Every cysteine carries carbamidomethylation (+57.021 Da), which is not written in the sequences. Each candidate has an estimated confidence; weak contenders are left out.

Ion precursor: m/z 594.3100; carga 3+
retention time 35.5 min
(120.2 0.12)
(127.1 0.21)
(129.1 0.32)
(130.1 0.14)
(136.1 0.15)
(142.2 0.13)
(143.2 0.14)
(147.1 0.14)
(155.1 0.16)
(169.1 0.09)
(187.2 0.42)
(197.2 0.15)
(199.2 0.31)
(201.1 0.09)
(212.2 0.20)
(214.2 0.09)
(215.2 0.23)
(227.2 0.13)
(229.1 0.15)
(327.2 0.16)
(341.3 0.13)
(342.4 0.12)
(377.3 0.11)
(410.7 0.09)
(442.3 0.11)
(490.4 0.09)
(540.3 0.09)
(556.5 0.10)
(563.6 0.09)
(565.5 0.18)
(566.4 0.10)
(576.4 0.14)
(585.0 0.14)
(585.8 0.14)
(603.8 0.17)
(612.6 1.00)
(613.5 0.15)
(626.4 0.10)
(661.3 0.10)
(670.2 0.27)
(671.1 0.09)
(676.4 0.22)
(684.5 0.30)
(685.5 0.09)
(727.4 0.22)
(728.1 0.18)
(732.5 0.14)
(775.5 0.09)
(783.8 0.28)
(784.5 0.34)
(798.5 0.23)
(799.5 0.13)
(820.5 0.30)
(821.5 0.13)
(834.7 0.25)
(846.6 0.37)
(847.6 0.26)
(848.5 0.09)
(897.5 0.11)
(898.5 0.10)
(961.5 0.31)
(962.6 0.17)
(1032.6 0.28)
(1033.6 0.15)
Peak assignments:
m/z 147.1: y1 +K
m/z 684.5: y6
m/z 798.5: y7 +N
m/z 897.5: y8 +V
m/z 612.6: y11^2 +PND
m/z 670.2: y12^2 +D
m/z 727.4: y13^2 +D
m/z 834.7: y15^2 +TL
m/z 215.2: b2 +LT
m/z 129.1: y1-H2O
m/z 197.2: b2-H2O
m/z 187.2: a2
m/z 540.3: b5-H2O or b10-H2O^2
m/z 685.5: y6 isotope
m/z 799.5: y7 isotope
Assignment: LTLDDPNDVNPNRGLK
ID confidence: 99%
Modified residues: none
Calculated mass: 1779.9115 Da
Bond coverage: 9 of 15
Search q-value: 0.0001
Measured neutral mass: 1779.908 Da
Stretches of unproven order: P6-D8, P11-L15

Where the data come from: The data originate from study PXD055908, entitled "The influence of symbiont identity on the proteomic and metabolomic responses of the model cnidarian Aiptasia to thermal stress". In terms of species, the sample is from Exaiptasia diaphana. Sample details: material: host tissue fraction (symbionts removed). The peptides result from digestion with trypsin. Fragment spectra were generated by HCD and measured on Orbitrap Fusion Lumos. Expect fragment mass errors of up to 0.5 m/z.